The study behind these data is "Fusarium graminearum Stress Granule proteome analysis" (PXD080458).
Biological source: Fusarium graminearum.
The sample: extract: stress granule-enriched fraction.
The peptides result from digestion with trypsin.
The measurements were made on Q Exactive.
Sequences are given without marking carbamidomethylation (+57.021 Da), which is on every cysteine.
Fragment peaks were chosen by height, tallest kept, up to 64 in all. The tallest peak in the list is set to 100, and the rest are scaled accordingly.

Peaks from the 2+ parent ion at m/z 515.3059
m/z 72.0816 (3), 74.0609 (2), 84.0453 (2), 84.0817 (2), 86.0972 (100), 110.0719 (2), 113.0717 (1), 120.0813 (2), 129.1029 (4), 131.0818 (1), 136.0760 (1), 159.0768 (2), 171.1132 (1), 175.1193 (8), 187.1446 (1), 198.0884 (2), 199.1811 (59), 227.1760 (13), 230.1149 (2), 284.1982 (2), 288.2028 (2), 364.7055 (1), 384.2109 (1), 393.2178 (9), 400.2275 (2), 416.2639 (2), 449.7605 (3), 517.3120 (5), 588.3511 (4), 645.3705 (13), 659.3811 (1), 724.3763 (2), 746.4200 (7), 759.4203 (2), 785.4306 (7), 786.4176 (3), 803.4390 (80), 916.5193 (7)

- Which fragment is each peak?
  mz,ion
175.1193,y1 +R
288.2028,y2 +L
416.2639,y3 +Q
517.3120,y4 +T
588.3511,y5 +A
645.3705,y6 +G
746.4200,y7 +T
803.4390,y8 +G
916.5193,y9 +I
227.1760,b2 +II
284.1982,b3 +G
364.7055,y7-H2O^2
785.4306,y8-H2O
786.4176,y8-NH3
393.2178,y8-H2O^2
449.7605,y9-H2O^2
199.1811,a2
131.0818,int. GT-CO
159.0768,int. GT
171.1132,int. IG
230.1149,int. TQ
74.0609,T immonium
84.0453,Q-NH3 immonium
86.0972,L/I immonium

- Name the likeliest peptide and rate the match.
  1. IIGTGATQLR 99%

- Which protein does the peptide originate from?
  Rubrofusarin-specific efflux pump aurT (aurT, I1RF56, Gibberella zeae), residues 483 to 492.

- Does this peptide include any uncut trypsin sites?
  No site was missed.

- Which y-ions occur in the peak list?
  y1, y2, y3, y4, y5, y6, y7, y8 and y9.